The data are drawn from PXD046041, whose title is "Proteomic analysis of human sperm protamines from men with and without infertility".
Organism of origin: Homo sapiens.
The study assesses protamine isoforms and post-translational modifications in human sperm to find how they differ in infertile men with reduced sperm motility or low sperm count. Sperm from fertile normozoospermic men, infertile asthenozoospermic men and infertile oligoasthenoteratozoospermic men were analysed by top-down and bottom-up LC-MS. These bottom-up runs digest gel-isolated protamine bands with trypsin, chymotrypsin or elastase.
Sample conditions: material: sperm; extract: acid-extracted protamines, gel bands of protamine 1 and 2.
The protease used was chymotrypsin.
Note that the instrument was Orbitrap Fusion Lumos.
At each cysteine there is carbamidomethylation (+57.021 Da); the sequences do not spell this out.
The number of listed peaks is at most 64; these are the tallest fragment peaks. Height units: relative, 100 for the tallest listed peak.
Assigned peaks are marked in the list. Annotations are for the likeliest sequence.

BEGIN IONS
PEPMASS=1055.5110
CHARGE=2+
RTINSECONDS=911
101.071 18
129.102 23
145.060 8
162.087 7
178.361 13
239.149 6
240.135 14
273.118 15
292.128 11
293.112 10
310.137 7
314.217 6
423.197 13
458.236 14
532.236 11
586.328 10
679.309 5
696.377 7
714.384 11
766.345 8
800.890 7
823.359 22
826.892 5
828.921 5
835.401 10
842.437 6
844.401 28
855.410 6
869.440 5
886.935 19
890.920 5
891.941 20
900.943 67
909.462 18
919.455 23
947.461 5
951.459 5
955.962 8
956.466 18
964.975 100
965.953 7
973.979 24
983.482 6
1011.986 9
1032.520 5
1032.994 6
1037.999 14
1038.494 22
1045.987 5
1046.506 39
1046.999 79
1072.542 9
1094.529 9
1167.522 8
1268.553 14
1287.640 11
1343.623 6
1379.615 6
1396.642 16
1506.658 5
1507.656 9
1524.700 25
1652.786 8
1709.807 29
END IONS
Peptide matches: unidentified